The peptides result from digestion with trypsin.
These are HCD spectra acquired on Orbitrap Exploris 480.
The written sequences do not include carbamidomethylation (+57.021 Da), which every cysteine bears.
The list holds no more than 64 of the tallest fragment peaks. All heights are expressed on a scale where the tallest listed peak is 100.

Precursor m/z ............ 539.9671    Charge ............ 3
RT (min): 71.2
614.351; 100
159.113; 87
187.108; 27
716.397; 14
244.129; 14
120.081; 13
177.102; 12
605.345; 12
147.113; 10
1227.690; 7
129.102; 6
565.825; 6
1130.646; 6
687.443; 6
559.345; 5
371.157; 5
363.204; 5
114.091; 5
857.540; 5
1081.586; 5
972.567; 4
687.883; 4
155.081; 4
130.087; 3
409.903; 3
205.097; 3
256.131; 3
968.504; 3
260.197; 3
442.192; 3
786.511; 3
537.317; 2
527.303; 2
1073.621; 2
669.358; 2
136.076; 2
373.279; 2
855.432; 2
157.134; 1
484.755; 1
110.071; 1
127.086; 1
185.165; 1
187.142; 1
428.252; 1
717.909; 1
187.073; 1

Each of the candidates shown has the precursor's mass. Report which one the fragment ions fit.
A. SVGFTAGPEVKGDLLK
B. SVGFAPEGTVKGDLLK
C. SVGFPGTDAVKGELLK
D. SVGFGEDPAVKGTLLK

Choose C, SVGFPGTDAVKGELLK.

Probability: 99%
Assignments:
imm F: 120.081
int. PG-CO: 127.086
y1-H2O: 129.102
y1-NH3: 130.087
y1: 147.113
int. PG: 155.081
a2: 159.113
int. GF-CO: 177.102
int. DA: 187.073
b2: 187.108
y3^2+: 187.142
int. GF: 205.097
b3: 244.129
int. PGT: 256.131
y2: 260.197
int. PGTD: 371.157
y3: 373.279
int. KGEL: 428.252
int. PGTDA: 442.192
y10^2+: 537.317
y5: 559.345
y11^2+: 565.825
y12-H2O^2+: 605.345
y12^2+: 614.351
y6: 687.443
y13^2+: 687.883
y14^2+: 716.397
y7: 786.511
y8: 857.540
y9: 972.567
y10: 1073.621
y11: 1130.646
y12: 1227.690